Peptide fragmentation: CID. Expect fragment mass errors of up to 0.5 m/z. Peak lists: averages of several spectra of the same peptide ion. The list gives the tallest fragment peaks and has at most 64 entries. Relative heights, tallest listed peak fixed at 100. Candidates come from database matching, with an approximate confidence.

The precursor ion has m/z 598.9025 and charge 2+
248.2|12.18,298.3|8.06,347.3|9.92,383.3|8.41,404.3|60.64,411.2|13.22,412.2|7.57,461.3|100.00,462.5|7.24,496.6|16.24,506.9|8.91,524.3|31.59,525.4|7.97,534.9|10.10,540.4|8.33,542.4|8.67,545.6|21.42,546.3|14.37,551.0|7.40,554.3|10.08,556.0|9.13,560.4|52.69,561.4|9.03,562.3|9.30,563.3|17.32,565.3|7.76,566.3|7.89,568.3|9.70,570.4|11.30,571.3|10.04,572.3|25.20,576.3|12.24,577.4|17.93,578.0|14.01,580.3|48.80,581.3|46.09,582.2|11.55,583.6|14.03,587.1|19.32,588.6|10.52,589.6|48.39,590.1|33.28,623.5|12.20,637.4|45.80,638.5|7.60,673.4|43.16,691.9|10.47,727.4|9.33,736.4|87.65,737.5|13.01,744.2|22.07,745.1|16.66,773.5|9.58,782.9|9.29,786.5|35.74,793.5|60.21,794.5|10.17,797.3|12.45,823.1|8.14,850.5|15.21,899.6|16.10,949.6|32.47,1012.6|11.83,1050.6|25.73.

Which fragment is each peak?
y2 +TK 248.2, y3 +V 347.3, y4 +G 404.3, y5 +G 461.3, y6 +V 560.4, y7 +L 673.4, y8 +L 786.5, y9 +L 899.6, y10 +L 1012.6, y10 2+ 506.9, y11 2+ +L 563.3, b3 +ALL 298.3, b4 +L 411.2, b5 +L 524.3, b6 +L 637.4, b7 +V 736.4, b8 +G 793.5, b9 +G 850.5, b10 +V 949.6, b11 +T 1050.6, a4 383.3, prec-H2O 2+ 589.6, b5 iso1 525.4, y6 iso1 561.4, b6 iso1 638.5, b7 iso1 737.5, b8 iso1 794.5

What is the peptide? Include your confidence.
ALLLLLVGGVTK (high, 99%)